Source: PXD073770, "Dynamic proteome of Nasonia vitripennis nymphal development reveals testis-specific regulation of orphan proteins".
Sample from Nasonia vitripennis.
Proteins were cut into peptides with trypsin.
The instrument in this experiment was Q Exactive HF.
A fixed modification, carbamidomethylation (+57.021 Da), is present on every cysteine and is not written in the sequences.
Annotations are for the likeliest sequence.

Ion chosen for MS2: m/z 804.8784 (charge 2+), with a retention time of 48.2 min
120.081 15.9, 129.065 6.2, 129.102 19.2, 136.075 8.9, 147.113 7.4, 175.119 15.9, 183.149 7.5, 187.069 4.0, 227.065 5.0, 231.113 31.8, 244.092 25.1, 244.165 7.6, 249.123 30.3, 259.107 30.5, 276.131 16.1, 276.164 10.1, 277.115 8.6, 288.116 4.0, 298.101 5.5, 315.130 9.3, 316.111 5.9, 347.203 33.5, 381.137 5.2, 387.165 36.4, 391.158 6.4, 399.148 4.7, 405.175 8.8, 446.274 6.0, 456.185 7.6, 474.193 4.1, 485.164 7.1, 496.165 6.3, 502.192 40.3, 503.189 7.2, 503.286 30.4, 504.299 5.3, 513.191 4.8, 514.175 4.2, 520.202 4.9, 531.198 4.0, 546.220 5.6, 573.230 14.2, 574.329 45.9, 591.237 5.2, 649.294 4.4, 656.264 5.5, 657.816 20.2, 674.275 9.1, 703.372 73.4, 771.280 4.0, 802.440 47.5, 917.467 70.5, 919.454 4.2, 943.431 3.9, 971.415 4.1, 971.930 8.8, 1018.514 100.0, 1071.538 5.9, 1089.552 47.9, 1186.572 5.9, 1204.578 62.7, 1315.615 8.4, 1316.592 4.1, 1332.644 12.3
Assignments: 175.12 y1; 276.16 y2; 347.20 y3; 446.27 y4; 574.33 y6; 703.37 y7; 802.44 y8; 917.47 y9; 1018.51 y10; 1089.55 y11; 1204.58 y12; 1332.64 y13; 277.12 b2; 405.18 b3; 520.20 b4; 591.24 b5; 1071.54 y11-H2O; 1186.57 y12-H2O; 1315.62 y13-NH3; 657.82 y13-H2O^2+; 259.11 b2-H2O; 387.17 b3-H2O; 502.19 b4-H2O; 573.23 b5-H2O; 674.28 b6-H2O; 249.12 a2; 129.07 int(AG); 187.07 int(DA); 244.09 int(QD); 288.12 int(DAT); 315.13 int(QDA); 391.16 int(FQD); 120.08 imm(F)
Proposed peptides:
1. EFQDATDVEAGVATR - almost certain, 99%
Modified residues: none
Molecular formula: C67H105N19O27
Monoisotopic mass: 1607.7427 Da
Explained intensity: 77%
Backbone bonds with an ion: 12 of 14
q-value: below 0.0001